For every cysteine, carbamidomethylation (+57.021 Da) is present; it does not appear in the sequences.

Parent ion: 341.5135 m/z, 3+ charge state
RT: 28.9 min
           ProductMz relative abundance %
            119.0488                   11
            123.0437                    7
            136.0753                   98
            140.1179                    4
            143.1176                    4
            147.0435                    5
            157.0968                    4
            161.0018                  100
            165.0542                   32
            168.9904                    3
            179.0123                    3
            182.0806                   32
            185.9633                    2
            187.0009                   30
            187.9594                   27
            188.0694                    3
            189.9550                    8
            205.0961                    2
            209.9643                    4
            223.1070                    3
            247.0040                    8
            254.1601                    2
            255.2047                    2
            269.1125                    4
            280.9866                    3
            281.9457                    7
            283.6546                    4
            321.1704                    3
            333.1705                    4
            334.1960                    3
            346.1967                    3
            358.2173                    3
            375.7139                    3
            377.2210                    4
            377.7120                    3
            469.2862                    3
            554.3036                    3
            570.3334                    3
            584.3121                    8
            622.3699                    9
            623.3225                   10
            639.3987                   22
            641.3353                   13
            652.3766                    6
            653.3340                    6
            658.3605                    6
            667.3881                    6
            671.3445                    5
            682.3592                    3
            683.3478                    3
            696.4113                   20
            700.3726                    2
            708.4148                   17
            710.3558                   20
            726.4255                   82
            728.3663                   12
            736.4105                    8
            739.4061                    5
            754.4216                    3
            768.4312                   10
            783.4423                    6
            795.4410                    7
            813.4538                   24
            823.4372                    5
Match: SPRKDGLSY
Probability: 99%
Calculated mass: 1021.5193 Da | Error: -0.6 ppm | Bonds covered: 5 of 8 | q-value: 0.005 | Order not shown by the fragments: S1-K4
Assigned peaks: imm(Y) 136.0753, a2 157.0968, y1 182.0806, y2 269.1125, b5-H2O^2 283.6546, b6^2 321.1704, b7^2 377.7120, b4 469.2862, internal PRKDG 554.3036, b5 584.3121, b6-H2O 623.3225, b6 641.3353, internal PRKDGL 667.3881, a7 726.4255, b7-H2O 736.4105, b7 754.4216, b8-H2O 823.4372

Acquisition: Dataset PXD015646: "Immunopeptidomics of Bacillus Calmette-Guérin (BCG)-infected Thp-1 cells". Recorded for this sample: organism: Homo sapiens infected with Mycobacterium bovis BCG; strain: THP-1; material: macrophage-like cells (PMA-differentiated); treatment: infection with BCG-GFP; extract: HLA class I-bound peptides (W6/32 immunoprecipitation); fraction: pooled odd HPLC fractions. No protease was used to prepare these peptides. Instrument of acquisition: Orbitrap Fusion Lumos.